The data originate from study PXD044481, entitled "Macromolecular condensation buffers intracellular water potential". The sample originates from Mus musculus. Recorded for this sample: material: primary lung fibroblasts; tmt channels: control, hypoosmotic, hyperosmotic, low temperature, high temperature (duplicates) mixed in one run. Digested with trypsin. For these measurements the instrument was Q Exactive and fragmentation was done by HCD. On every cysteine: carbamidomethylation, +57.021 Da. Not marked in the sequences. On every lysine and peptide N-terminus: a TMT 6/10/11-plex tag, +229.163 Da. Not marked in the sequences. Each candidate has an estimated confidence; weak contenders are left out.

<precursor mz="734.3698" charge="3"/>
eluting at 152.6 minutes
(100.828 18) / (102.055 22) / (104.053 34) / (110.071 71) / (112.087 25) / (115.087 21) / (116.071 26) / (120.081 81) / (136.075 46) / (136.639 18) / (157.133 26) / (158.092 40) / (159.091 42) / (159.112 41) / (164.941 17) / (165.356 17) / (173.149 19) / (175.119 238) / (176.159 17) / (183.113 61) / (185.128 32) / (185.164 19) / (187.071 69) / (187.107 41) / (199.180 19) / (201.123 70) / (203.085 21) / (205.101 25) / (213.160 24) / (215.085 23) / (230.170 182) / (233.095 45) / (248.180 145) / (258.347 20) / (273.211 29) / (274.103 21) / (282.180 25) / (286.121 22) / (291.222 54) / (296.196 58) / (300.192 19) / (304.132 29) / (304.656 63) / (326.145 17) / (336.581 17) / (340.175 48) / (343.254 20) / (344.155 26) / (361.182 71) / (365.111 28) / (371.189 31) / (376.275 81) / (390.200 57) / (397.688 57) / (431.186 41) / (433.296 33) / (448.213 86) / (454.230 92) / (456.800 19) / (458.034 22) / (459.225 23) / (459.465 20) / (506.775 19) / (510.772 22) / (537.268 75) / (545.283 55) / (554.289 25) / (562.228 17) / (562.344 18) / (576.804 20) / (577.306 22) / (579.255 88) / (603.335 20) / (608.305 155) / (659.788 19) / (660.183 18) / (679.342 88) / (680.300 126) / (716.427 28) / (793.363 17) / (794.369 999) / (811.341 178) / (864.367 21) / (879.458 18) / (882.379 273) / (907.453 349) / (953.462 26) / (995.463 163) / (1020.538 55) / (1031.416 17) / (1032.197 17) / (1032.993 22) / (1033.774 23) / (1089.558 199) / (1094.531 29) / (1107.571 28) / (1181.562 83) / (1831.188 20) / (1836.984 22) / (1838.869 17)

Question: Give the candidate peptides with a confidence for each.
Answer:
- CFAADIISVLAMTMSGER: 99%

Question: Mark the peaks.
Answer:
m/z 102.055: immonium E
m/z 104.053: immonium M
m/z 112.087: immonium R-NH3
m/z 120.081: immonium F
m/z 157.133: int LA-CO
m/z 158.092: y1-NH3
m/z 159.112: int SV-CO
m/z 175.119: y1
m/z 183.113: int IS-H2O
m/z 185.128: int LA
m/z 185.164: int VL-CO
m/z 187.071: int AD
m/z 187.107: int SV
m/z 201.123: int IS
m/z 203.085: int AM
m/z 205.101: int MT-CO
m/z 213.160: int VL
m/z 215.085: int MT-H2O
m/z 230.170: tag ion
m/z 233.095: int MT
m/z 274.103: int SGE
m/z 282.180: int ISV-H2O
m/z 286.121: int AMT-H2O
m/z 300.192: int ISV
m/z 304.132: int AMT
m/z 344.155: y3-NH3
m/z 361.182: y3
m/z 371.189: int AADI
m/z 390.200: b1
m/z 431.186: y4-NH3
m/z 448.213: y4
m/z 537.268: b2
m/z 562.228: y5-NH3
m/z 579.255: y5
m/z 608.305: b3
m/z 679.342: b4
m/z 680.300: y6
m/z 794.369: b5
m/z 811.341: y7
m/z 864.367: y8-H2O
m/z 879.458: a6
m/z 882.379: y8
m/z 907.453: b6
m/z 995.463: y9
m/z 1020.538: b7
m/z 1089.558: b8-H2O
m/z 1094.531: y10
m/z 1107.571: b8
m/z 1181.562: y11

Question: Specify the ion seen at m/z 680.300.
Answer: At m/z 680.300: y6, corresponding to the last 6 residues (TMSGER), charge 1+.

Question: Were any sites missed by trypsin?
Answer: No site was missed.

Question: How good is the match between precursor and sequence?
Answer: Theoretical m/z 734.3704; mass error -0.8 ppm.